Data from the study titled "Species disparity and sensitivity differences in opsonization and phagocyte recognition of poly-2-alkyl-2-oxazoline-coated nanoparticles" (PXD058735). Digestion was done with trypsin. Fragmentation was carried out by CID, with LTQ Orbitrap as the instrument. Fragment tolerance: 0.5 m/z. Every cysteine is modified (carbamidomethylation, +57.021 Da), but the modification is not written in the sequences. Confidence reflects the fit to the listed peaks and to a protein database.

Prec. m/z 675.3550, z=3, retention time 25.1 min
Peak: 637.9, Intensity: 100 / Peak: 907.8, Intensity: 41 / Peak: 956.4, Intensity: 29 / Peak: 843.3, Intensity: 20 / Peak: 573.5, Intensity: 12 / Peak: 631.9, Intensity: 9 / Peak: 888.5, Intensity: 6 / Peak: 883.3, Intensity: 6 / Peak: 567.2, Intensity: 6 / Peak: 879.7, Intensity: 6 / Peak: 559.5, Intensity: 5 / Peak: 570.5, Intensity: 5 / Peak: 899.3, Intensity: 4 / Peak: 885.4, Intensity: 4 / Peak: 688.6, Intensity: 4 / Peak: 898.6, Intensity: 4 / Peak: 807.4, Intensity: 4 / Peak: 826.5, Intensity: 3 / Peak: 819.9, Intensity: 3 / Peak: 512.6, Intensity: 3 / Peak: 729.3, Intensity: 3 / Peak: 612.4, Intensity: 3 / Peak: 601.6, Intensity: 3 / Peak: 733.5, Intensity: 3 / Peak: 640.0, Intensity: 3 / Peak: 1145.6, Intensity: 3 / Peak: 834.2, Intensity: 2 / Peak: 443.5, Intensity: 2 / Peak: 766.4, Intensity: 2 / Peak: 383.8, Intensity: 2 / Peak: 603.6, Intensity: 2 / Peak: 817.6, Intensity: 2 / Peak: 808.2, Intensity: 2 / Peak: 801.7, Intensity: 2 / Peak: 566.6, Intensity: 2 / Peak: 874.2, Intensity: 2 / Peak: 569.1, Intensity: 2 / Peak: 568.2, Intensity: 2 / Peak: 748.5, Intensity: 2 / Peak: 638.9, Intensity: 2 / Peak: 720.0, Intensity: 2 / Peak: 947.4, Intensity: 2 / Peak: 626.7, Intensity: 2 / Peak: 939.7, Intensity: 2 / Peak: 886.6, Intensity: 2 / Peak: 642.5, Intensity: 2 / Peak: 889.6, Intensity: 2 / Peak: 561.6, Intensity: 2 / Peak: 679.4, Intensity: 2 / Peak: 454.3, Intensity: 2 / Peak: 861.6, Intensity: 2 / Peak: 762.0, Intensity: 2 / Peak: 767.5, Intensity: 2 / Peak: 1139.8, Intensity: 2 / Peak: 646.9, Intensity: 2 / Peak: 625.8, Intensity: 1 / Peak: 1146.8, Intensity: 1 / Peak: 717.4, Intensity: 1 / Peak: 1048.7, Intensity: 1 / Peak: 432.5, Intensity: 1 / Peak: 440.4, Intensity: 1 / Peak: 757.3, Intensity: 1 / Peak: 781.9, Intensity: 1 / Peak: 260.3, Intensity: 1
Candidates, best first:
#1 LPEARPQSPCSLEGIEIK [near certain, 99%]
Chemical formula: C87H146N24O29S; Monoisotopic mass: 2023.0408 Da; Precursor mass error: +1.2 ppm; Backbone bonds with an ion: 9 of 17; Specificity: one end was not made by the enzyme; Order taken from the database: A4-S8, P9-C10, G14-E16, I17-K18
Fragment ions:
y5	559.5
y10^2	573.5
b11^2	612.4
y17-18^3	631.9
y17^3	637.9
y6	688.6
b13^2	733.5
y7	801.7
y15^2	843.3
b8	879.7
b16^2	883.3
y8	888.5
y8 iso1	889.6
y16^2	907.8
y17^2	956.4
y10	1145.6
y10 iso1	1146.8